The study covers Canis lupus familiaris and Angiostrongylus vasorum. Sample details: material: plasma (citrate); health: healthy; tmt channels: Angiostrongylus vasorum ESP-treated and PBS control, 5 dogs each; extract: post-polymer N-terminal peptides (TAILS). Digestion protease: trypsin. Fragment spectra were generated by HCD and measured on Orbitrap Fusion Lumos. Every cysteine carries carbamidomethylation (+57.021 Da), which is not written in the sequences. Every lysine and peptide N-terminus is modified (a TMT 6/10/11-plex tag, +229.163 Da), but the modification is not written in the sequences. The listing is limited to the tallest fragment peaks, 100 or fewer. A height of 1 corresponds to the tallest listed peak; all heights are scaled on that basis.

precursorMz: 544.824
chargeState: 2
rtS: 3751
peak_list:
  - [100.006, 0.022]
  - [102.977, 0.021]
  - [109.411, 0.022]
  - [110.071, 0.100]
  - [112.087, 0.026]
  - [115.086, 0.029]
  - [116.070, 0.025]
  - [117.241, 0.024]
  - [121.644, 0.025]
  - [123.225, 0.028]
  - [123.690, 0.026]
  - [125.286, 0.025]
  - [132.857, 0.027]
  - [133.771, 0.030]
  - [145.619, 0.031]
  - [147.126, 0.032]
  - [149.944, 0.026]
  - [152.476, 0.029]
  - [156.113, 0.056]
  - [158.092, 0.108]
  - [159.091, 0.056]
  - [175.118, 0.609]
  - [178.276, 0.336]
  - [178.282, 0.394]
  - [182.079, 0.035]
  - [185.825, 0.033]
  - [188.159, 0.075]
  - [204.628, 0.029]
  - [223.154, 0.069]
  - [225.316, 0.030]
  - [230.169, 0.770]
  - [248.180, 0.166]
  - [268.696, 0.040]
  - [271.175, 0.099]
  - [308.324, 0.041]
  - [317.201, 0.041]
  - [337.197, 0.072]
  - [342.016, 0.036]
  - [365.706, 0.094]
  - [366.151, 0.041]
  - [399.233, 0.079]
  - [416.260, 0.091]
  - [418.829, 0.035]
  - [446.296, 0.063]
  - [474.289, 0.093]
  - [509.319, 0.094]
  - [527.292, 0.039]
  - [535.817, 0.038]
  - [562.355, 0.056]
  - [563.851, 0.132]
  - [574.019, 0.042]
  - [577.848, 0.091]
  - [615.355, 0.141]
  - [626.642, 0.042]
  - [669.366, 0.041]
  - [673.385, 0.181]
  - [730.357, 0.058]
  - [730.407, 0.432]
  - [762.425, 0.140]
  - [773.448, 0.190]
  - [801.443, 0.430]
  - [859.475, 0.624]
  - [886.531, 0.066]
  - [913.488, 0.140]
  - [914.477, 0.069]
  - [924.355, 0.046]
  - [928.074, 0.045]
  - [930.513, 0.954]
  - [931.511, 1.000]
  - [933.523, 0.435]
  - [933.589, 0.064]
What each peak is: 112.09 is immonium R-NH3 | 158.09 is y1-NH3 | 175.12 is y1 | 230.17 is tag ion | 271.18 is y2-NH3 | 399.23 is y4-NH3 | 416.26 is y4 | 446.30 is a2 | 474.29 is b2 | 527.29 is y5-NH3 | 535.82 is prec-H2O++ | 615.36 is y6 | 673.39 is b4 | 730.41 is b5 | 762.43 is y7 | 773.45 is a6 | 801.44 is b6
Likeliest peptide: PFAQGALR
Confidence in the match: 0.99
Mods: only the fixed ones | Formula: C47[13C]4H82N13[15N]O12 | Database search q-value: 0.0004 | Neutral mass: 1087.633 Da | Termini: one end was not made by the enzyme | Order not fixed by the main ion series: A3-Q4